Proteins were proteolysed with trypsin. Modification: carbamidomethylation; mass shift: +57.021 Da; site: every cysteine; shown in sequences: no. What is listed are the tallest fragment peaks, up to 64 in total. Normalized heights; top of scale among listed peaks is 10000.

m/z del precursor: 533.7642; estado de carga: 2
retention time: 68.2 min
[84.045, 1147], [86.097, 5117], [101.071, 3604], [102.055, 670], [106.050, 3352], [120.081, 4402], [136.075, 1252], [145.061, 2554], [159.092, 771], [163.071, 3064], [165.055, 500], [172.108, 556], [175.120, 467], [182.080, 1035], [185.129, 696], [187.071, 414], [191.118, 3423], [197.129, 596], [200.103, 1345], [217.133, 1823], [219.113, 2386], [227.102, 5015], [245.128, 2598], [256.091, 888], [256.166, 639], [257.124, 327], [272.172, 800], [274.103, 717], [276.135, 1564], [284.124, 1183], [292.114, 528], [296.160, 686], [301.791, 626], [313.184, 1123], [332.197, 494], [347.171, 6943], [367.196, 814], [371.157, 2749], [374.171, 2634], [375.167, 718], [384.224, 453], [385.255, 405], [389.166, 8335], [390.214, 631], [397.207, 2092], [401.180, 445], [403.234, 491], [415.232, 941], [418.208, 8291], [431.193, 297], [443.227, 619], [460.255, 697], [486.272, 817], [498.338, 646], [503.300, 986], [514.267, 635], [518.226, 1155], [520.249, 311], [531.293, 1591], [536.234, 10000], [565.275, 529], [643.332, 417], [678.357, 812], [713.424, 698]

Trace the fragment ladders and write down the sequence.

Precursor m/z 533.7642, charge 2+, neutral mass 1065.514 Da.

y series, reading in from the C-terminus, initial value water plus a proton (19.018):
y1 106.050: +87.032 = S
y2 163.071: +57.021 = G
y3 292.114: +129.043 = E
y4 389.166: +97.052 = P
y5 536.234: +147.068 = F
End of the y ladder to MH+: 530.29 = an unassigned stretch

b ladder, read from the N-terminal end, beginning with a proton (1.007):
b2 219.113: +218.106 = perhaps A + F (order unknown)
b3 347.171: +128.058 = Q
b4 418.208: +71.037 = A
b5 531.293: +113.085 = L/I
b6 678.357: +147.064 = F

These steps get as far as [218.106 Da]QALFPEGS, leaving the gaps open. Leu and Ile weigh the same, so both are written L.

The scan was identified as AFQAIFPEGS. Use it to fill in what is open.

218.106 = AF (calculated 218.106)
The peptide's calculated mass is 1065.513 Da.

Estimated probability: 99%
Peak annotations: 106.050 = y1, 163.071 = y2, 292.114 = y3, 389.166 = y4, 536.234 = y5, 219.113 = b2, 347.171 = b3, 418.208 = b4, 531.293 = b5, 678.357 = b6, 145.061 = y2-H2O, 274.103 = y3-H2O, 371.157 = y4-H2O, 518.226 = y5-H2O, 401.180 = b4-NH3, 514.267 = b5-NH3, 191.118 = a2, 390.214 = a4, 503.300 = a5, 172.108 = QA-CO internal, 185.129 = AI internal, 187.071 = EG internal, 200.103 = QA internal, 217.133 = FP-CO internal, 227.102 = PE internal, 245.128 = FP internal, 276.135 = FQ internal, 284.124 = PEG internal, 313.184 = QAI internal, 332.197 = AIF internal, 374.171 = FPE internal, 431.193 = FPEG internal, 460.255 = FQAI internal, 84.045 = imm. E-H2O, 86.097 = imm. L/I, 101.071 = imm. Q, 102.055 = imm. E, 120.081 = imm. F